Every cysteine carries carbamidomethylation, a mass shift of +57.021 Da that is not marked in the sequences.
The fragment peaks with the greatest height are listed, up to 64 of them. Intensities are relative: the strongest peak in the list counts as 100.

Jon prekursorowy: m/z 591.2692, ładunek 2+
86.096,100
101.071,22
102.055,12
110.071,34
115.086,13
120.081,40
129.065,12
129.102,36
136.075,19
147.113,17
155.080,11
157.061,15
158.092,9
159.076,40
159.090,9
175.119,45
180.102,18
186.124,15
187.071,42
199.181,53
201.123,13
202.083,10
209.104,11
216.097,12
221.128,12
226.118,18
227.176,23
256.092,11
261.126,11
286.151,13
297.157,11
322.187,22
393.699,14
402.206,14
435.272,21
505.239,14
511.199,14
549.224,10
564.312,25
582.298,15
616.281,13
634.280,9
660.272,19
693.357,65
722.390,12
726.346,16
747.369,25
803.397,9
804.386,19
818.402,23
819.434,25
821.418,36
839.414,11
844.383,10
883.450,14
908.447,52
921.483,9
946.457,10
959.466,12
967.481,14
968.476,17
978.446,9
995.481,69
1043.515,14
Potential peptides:
1) DASSQEELFR [90%]
PTMs: none
Precursor error: -10.3 ppm
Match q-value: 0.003
Species: Toxoplasma gondii
Order not fixed by the main ion series: D1-A2
Fragment assignments:
  86.096 imm L/I
  101.071 imm Q
  102.055 imm E
  120.081 imm F
  158.092 y(1)-NH3
  159.076 a(2)
  175.119 y(1)
  187.071 b(2)
  216.097 int. SQ
  256.092 b(3)-H2O
  322.187 y(2)
  402.206 y(6)-H2O^2+
  435.272 y(3)
  564.312 y(4)
  693.357 y(5)
  803.397 y(6)-H2O
  804.386 y(6)-NH3
  821.418 y(6)
  908.447 y(7)
  978.446 y(8)-NH3
  995.481 y(8)

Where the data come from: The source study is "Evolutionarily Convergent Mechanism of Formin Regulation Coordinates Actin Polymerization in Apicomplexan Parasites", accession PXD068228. Material from Toxoplasma gondii ME49 was analysed. Sample details: strain: ME49; extract: in-gel tryptic digest. The proteins had been digested by trypsin. The data come from Orbitrap Eclipse.